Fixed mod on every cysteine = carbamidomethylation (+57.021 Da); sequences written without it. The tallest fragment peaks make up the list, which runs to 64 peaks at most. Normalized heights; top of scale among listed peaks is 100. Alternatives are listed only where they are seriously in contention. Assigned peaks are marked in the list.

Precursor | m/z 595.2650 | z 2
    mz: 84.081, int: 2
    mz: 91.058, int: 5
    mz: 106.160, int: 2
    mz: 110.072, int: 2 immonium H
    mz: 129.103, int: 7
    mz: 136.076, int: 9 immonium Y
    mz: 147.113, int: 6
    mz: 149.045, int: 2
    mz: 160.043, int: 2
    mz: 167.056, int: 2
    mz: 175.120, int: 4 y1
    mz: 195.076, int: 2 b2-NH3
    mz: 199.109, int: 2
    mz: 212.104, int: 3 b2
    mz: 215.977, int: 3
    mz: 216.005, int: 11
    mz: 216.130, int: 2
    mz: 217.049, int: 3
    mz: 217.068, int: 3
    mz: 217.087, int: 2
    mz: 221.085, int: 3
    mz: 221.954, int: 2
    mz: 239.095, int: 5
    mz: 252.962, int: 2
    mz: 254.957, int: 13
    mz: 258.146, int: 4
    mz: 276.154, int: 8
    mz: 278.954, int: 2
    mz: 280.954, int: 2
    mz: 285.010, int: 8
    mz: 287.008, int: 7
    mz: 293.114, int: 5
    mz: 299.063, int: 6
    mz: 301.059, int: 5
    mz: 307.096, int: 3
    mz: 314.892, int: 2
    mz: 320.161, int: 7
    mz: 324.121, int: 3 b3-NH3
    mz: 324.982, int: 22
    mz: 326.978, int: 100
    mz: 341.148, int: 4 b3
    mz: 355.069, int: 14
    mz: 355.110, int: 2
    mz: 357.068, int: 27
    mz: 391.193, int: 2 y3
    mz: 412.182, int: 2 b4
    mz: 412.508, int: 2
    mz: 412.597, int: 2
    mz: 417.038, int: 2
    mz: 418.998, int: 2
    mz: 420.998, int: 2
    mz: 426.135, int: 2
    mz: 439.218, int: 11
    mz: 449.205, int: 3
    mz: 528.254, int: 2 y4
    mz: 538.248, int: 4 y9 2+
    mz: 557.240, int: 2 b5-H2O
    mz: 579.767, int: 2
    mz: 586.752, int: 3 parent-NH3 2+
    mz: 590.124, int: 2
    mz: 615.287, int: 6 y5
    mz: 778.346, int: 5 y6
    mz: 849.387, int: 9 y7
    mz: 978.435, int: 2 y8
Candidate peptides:
1) NPEAYSHSER: 0.99
Modified residues: none; Calculated monoisotopic mass: 1188.5160 Da; Mass error: -0.4 ppm; Bond coverage: 8 of 9; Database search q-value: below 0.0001; Precursor neutral mass: 1188.515 Da

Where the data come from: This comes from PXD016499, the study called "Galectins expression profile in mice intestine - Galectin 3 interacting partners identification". The sample was prepared from Mus musculus. Proteolysis: trypsin. The data were collected using HCD fragmentation.